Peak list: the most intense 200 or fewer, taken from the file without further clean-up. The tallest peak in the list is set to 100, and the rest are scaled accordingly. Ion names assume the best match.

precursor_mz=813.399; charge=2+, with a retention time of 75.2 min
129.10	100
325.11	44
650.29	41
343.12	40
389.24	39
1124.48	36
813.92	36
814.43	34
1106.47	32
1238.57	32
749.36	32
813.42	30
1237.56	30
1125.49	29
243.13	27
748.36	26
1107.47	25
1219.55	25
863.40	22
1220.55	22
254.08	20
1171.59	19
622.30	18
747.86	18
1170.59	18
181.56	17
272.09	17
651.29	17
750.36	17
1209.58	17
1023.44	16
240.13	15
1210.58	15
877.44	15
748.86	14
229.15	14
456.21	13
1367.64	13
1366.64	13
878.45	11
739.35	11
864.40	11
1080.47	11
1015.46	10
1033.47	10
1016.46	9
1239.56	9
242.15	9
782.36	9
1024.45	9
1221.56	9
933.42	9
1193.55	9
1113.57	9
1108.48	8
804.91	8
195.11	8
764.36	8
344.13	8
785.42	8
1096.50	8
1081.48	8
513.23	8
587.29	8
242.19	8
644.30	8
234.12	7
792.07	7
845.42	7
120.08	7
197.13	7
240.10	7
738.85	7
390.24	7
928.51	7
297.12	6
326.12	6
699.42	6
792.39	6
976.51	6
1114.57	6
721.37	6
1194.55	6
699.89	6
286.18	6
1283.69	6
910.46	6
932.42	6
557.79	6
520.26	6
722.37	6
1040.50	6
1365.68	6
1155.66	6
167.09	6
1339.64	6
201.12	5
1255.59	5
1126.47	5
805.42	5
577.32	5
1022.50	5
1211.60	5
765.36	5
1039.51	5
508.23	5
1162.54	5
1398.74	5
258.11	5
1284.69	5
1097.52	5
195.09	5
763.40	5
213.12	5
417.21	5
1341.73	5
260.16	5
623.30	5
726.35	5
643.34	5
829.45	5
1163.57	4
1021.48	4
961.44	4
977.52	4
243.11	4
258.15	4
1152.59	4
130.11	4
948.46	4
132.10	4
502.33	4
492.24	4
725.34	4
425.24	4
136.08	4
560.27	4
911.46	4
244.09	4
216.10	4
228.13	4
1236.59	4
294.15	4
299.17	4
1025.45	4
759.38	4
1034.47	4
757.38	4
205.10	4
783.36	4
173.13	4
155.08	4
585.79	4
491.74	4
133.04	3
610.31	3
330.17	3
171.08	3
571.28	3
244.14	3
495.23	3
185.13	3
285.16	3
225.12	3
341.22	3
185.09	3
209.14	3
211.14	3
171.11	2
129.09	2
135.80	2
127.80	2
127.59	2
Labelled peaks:
- 132.10: y1
- 389.24: y3
- 502.33: y4
- 763.40: y6
- 877.44: y7
- 976.51: y8
- 1113.57: y9
- 1170.59: y10
- 585.79: y10++
- 1283.69: y11
- 721.37: y13++
- 272.09: b3
- 343.12: b4
- 456.21: b5
- 513.23: b6
- 650.29: b7
- 749.36: b8
- 863.40: b9
- 1023.44: b10
- 1124.48: b11
- 1237.56: b12
- 1365.68: b13
- 747.86: b14++
- 243.13: y2-H2O
- 1152.59: y10-H2O
- 254.08: b3-H2O
- 325.11: b4-H2O
- 495.23: b6-H2O
- 1106.47: b11-H2O
- 1219.55: b12-H2O
- 738.85: b14-H2O++
- 739.35: b14-NH3++
- 244.09: a3
- 622.30: a7
- 1209.58: a12
- 167.09: int GH-CO
- 171.11: int LG
- 185.13: int AL
- 195.09: int GH
- 240.13: int KE-H2O
- 242.15: int ALG
- 242.19: int IK
- 258.15: int KE
- 294.15: int GHV
- 133.04: imm C(cam)
- 244.14: y2-H2O isotope
- 326.12: b4-H2O isotope
- 344.13: b4 isotope
- 390.24: y3 isotope
- 623.30: a7 isotope
- 748.36: b14++ isotope
- 748.86: b14++ 2nd isotope
- 750.36: b8 isotope
- 864.40: b9 isotope
- 878.45: y7 isotope
- 977.52: y8 isotope
- 1024.45: b10 isotope
- 1025.45: b10 2nd isotope
- 1107.47: b11-H2O isotope
- 1114.57: y9 isotope
- 1125.49: b11 isotope
- 1171.59: y10 isotope
- 1210.58: a12 isotope
- 1220.55: b12-H2O isotope
- 1221.56: b12-H2O 2nd isotope
- 1238.57: b12 isotope
- 1239.56: b12 2nd isotope
- 1284.69: y11 isotope
Call: SN(-17.03)SALGHVNC(+57.02)TIKEL, 0.75; something unlisted, 0.25
Observed mass: 1624.783 Da

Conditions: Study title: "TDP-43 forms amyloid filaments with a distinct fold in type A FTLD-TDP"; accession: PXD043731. Sample from Homo sapiens. Sarkosyl-insoluble, pronase-treated TDP-43 filaments dissolved in HFIP, reduced, alkylated, chymotrypsin-digested, STAGE-tip fractionated; nanoLC C18 (HSS T3) on Orbitrap Eclipse, DDA HCD MS2. Peptides were produced with chymotrypsin as the protease. The instrument was Orbitrap Eclipse, and the fragmentation method was HCD.